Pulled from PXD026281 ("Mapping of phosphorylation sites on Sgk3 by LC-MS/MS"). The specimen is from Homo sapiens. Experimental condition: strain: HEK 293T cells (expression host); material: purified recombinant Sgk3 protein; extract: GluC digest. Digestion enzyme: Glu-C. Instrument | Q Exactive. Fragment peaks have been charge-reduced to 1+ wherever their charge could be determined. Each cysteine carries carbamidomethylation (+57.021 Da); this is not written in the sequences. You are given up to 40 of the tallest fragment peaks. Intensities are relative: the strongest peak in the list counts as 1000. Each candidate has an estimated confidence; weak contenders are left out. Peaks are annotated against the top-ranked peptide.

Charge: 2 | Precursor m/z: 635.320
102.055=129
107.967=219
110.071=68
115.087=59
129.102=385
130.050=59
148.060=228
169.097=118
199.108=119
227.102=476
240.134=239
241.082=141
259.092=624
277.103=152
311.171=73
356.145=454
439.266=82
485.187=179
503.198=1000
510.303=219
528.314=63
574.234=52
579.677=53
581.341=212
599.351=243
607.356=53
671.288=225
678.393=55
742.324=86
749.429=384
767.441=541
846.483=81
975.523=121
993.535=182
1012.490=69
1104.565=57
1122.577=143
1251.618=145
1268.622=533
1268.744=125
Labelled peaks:
148.06	y1
277.10	y2
503.20	y4
574.23	y5
671.29	y6
742.32	y7
1012.49	y10
528.31	b5
599.35	b6
767.44	b8
993.54	b10
1122.58	b11
130.05	y1-H2O
259.09	y2-H2O
485.19	y4-H2O
240.13	b2-H2O
439.27	b4-H2O
510.30	b5-H2O
581.34	b6-H2O
678.39	b7-H2O
749.43	b8-H2O
846.48	b9-H2O
975.52	b10-H2O
1104.57	b11-H2O
102.06	a1
169.10	AP internal
199.11	PE-CO internal
227.10	PE internal
311.17	AAAP internal
356.15	PEE internal
Candidate peptides:
1. EKKAAAPAPEEE (confidence 99%)
PTMs: none
Formula: C54H88N14O21
Calculated monoisotopic mass: 1268.6248 Da
Explained intensity: 79%
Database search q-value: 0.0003